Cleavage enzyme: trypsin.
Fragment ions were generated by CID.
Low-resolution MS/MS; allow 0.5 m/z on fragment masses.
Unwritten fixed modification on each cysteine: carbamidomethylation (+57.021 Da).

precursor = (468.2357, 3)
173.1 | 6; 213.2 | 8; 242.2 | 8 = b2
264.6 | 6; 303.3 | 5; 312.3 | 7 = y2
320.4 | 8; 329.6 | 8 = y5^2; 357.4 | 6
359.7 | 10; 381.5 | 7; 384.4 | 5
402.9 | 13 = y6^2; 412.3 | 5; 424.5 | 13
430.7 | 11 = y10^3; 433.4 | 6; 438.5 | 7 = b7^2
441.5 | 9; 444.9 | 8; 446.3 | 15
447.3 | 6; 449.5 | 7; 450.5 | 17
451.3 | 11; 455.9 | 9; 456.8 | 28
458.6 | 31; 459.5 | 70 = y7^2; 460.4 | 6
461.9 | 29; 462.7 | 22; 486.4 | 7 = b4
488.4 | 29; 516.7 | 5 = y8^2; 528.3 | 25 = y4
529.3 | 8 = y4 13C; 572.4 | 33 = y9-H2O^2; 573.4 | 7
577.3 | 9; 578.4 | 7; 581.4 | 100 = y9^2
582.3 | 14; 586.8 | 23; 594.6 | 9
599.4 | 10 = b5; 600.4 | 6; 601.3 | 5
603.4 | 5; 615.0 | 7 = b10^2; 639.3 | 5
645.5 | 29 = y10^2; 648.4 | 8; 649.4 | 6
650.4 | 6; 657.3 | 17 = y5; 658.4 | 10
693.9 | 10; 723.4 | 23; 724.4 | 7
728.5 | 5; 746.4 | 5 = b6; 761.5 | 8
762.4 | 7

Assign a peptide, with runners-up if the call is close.
- LKEDIFESEHR (very high, 99%)

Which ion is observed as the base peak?
m/z 581.4 = y9^2; the last 9 residues (EDIFESEHR), charge 2+.

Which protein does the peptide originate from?
Neuronal acetylcholine receptor subunit alpha-10 (CGI_10022176, K1QT83), residues 518 to 528 (other genes whose proteins hold it: 3).

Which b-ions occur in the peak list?
b2, b4, b5, b6, b7 and b10.

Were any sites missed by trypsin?
Missed sites: 1, after K2.